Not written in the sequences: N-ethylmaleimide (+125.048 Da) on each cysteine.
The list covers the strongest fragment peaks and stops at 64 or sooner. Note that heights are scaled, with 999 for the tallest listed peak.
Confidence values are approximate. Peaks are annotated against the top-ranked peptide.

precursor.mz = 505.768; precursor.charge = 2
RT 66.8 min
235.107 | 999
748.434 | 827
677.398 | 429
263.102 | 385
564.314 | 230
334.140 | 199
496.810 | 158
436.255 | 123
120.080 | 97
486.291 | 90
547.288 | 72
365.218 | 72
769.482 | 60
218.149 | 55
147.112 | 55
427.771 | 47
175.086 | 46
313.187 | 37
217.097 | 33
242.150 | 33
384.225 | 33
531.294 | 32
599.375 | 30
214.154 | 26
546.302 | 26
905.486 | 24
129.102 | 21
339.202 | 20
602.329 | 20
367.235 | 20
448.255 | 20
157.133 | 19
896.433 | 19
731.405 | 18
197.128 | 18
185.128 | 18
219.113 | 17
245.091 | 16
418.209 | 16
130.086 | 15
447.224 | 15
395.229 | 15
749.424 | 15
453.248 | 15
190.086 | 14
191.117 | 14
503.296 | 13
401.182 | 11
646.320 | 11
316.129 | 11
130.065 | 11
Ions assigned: 147.112 -> y1 | 218.149 -> y2 | 365.218 -> y3 | 436.255 -> y4 | 564.314 -> y5 | 677.398 -> y6 | 339.202 -> y6++ | 748.434 -> y7 | 448.255 -> y8++ | 263.102 -> b2 | 334.140 -> b3 | 447.224 -> b4 | 646.320 -> b6 | 129.102 -> y1-H2O | 130.086 -> y1-NH3 | 547.288 -> y5-NH3 | 731.405 -> y7-NH3 | 245.091 -> b2-H2O | 316.129 -> b3-H2O | 235.107 -> a2 | 157.133 -> int(AL-CO) | 185.128 -> int(AL) | 191.117 -> int(FA-CO) | 214.154 -> int(LQ-CO) | 219.113 -> int(FA) | 242.150 -> int(LQ) | 313.187 -> int(ALQ) | 384.225 -> int(ALQA) | 418.209 -> int(QAFA) | 120.080 -> F immonium
Putative peptide: DFALQAFAK - very strong, 99%
Precursor neutral mass: 1009.521 Da
Residues whose order the peaks leave open: none

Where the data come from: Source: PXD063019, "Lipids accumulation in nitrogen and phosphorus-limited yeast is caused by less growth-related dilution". The study covers Yarrowia lipolytica and Rhodotorula toruloides. Sample conditions: strain: IFO0880; material: cells; method: label-free data-dependent acquisition, Orbitrap Fusion Lumos. The protease used was trypsin. The method of fragmentation was HCD.